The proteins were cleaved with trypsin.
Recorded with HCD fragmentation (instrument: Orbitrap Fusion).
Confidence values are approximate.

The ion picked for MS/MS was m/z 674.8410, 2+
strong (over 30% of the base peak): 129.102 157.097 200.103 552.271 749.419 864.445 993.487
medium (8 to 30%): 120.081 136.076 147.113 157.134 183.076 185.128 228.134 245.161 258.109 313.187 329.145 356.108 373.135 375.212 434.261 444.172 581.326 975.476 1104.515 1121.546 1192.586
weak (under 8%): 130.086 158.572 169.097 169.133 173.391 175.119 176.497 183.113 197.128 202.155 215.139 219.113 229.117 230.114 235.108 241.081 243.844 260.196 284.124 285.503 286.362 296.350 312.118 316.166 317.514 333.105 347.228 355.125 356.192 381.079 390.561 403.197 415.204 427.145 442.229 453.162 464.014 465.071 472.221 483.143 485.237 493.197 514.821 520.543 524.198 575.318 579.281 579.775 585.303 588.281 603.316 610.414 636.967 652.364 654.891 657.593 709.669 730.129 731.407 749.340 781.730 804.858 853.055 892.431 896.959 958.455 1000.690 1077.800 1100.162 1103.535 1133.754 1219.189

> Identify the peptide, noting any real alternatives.
[+43.0058]-LAQEDPAFSSIK (high, 90%)

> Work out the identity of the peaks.
120.081 imm F, 129.102 a1, 130.086 y1-NH3, 147.113 y1, 157.097 b1, 169.097 internal-PA, 200.103 internal-AQ, 219.113 internal-AF, 228.134 b2, 230.114 internal-QE-CO, 235.108 internal-FS, 258.109 internal-QE, 260.196 y2, 284.124 internal-DPA, 316.166 internal-PAF, 329.145 internal-AQE, 347.228 y3, 355.125 internal-QED-H2O, 356.192 b3, 373.135 internal-QED, 375.212 y7²⁺, 403.197 internal-PAFS, 434.261 y4, 444.172 internal-AQED, 485.237 b4, 552.271 y10-H2O²⁺, 581.326 y5, 588.281 y11-NH3²⁺, 603.316 internal-PAFSSI, 652.364 y6, 731.407 y7-H2O, 749.419 y7, 864.445 y8, 975.476 y9-H2O, 993.487 y9, 1103.535 y10-H2O, 1104.515 y10-NH3, 1121.546 y10, 1192.586 y11